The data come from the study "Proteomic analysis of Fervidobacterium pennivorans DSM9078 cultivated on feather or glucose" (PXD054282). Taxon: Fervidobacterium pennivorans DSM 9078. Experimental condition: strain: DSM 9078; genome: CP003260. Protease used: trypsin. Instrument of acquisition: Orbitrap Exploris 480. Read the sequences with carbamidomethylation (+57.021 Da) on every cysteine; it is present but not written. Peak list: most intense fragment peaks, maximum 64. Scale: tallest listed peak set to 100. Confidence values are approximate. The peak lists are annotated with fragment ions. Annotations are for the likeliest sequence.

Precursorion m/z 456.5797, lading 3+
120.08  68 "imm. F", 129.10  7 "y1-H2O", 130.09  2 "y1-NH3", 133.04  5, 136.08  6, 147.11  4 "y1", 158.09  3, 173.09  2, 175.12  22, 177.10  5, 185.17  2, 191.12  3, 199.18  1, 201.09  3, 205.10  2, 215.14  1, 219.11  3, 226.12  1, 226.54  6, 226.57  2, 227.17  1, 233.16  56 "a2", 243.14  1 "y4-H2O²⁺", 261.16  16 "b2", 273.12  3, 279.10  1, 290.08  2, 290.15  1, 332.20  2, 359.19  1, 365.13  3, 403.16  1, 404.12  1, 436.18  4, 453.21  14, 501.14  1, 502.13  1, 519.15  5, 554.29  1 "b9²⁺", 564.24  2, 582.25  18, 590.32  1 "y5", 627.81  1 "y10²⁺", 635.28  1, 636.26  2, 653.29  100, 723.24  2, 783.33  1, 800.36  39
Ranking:
1. LFLEM(ox)KSELNK (0.99)
PTMs: oxidation on M5
Molecular formula: C61H102N14O19S
Precursor mass error: +0.5 ppm
Matched intensity: 36%
Bond coverage: 5 of 10
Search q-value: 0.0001
Further peaks fit a co-eluting peptide: LFAEYDR (2+), giving y1 175.12, y2 290.15, b3 332.20, y3 453.21, y4 582.25, y5 653.29, y6 800.36